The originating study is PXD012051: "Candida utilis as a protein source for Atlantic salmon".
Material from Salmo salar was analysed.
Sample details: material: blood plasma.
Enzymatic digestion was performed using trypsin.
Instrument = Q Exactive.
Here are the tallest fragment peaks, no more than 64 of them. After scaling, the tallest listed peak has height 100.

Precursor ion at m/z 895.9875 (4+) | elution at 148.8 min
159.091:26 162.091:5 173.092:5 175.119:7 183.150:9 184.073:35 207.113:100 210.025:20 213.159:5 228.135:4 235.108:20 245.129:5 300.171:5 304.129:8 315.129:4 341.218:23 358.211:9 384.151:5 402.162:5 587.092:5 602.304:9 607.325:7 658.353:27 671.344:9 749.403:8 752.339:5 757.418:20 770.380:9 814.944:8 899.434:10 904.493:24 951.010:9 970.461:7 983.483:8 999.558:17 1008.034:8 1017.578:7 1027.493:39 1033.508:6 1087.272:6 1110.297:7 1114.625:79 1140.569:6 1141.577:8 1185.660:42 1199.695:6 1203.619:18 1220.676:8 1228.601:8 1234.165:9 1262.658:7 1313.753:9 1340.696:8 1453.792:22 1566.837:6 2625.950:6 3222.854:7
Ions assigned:
a2	207.113
y10	1114.625
y11	1185.660
y6	658.353
W immonium	159.091
y8	904.493
b13	1453.792
y7	757.418
b2	235.108
y9-H2O	999.558
y12	1313.753
int PFL	358.211
b22++	1234.165
y15++	814.944
y18++	1008.034
b3-H2O	304.129
b9	983.483
b12	1340.696
y9	1017.578
y29+++	1087.272
b14	1566.837
int LW	300.171
int PF	245.129
Top hit: SFSSFSALRPFLIILWSDQ[Deamidated]AKAPLFVGRVTEP
Assignment confidence: likely
Also possible: SFSSFSALRPFLIILWSDQAKAPLFVGRVTEP via the M+1 peak (long shot)
Protein's organism: Salmo salar | Neutral mass: 3579.921 Da